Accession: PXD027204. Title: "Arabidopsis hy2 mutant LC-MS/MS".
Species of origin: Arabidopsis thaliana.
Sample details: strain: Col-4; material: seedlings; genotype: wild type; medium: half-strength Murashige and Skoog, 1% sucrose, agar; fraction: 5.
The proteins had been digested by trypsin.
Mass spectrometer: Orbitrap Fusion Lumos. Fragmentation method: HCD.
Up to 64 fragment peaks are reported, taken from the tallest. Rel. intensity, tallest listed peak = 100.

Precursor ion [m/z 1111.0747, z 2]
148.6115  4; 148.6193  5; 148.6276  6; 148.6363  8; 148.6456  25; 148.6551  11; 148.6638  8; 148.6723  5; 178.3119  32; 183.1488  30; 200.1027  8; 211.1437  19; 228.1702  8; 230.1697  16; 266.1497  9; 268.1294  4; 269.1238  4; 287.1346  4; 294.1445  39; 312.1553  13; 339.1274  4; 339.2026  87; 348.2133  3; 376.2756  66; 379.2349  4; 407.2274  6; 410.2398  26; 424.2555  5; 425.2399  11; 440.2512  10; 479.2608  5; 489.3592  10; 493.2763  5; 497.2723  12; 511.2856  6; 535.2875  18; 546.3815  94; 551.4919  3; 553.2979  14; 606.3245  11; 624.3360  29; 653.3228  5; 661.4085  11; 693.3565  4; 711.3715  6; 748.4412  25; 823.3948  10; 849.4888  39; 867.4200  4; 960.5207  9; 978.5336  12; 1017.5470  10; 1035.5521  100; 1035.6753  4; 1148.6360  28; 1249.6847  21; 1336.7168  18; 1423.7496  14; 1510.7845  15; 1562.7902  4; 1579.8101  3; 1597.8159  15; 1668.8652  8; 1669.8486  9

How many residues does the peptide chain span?
20 residues in total.

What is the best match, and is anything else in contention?
(ac)-ATPIQASSSSTIGETSDGLK(tmt)
Probability: 99%

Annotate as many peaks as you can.
376.2756 is y(1), 489.3592 is y(2), 546.3815 is y(3), 661.4085 is y(4), 748.4412 is y(5), 849.4888 is y(6), 978.5336 is y(7), 1035.5521 is y(8), 1148.6360 is y(9), 1249.6847 is y(10), 1336.7168 is y(11), 1423.7496 is y(12), 1510.7845 is y(13), 1597.8159 is y(14), 1668.8652 is y(15), 312.1553 is b(3), 425.2399 is b(4), 553.2979 is b(5), 624.3360 is b(6), 711.3715 is b(7), 960.5207 is y(7)-H2O, 1017.5470 is y(8)-H2O, 1579.8101 is y(14)-H2O, 294.1445 is b(3)-H2O, 407.2274 is b(4)-H2O, 535.2875 is b(5)-H2O, 606.3245 is b(6)-H2O, 693.3565 is b(7)-H2O, 867.4200 is b(9)-H2O, 183.1488 is int PI-CO, 200.1027 is int QA, 211.1437 is int PI, 269.1238 is int QAS-H2O, 287.1346 is int QAS, 339.2026 is int PIQ, 410.2398 is int PIQA, 440.2512 is int TPIQ, 497.2723 is int PIQAS, 230.1697 is cleaved tag

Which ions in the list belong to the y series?
y1, y2, y3, y4, y5, y6, y7, y8, y9, y10, y11, y12, y13, y14 and y15.

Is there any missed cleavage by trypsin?
None were missed.

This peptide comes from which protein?
(thale cress) hypothetical protein (AT9943_LOCUS8909, A0A7G2EFF7), residues 60 to 79 (shared; other genes: 6).

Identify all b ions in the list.
b3, b4, b5, b6 and b7.